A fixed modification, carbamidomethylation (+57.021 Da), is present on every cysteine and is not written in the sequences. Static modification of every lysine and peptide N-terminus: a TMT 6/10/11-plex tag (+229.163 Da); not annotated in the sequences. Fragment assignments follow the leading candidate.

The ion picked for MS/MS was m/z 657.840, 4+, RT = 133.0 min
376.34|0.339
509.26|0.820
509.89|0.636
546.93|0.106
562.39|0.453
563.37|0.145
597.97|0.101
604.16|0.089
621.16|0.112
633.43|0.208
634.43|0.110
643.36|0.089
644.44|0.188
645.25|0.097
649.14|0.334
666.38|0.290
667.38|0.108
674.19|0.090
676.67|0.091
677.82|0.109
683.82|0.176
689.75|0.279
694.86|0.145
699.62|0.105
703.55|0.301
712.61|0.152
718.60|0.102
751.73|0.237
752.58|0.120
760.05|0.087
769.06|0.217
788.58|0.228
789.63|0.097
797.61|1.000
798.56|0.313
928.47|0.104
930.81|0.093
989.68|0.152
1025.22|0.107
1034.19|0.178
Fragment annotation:
ion	m/z
b15^2	797.61
y2	562.39
y1	376.34
b13-H2O^2	703.55
b4	666.38
y10^2	689.75
b15-H2O^2	788.58
b14^2	769.06
y3	633.43
b19^2	1034.19
b18-H2O^2	989.68
b13^2	712.61
y2 isotope	563.37
y3 isotope	634.43
b4 isotope	667.38
b19-H2O^2	1025.22
y7^2	546.93
b10^2	597.97
b14-H2O^2	760.05
Rank 1: YDSAPATDGSGTALGW[Oxidation]TVAWK (confidence 0.35)

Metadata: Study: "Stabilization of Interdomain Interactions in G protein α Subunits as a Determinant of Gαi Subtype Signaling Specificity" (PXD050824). The sample material stems from Homo sapiens. On-bead tryptic digestion of proximity-labeled proteins, TMT 11-plex labeling, high-pH reversed-phase fractionation into eight fractions; nanoLC C18 50 cm, Orbitrap Fusion with multinotch SPS-MS3 quantitation. Proteolysis was carried out with trypsin. Spectra were acquired by CID fragmentation; the instrument was Orbitrap Fusion. Low-resolution MS/MS; allow 0.5 m/z on fragment masses.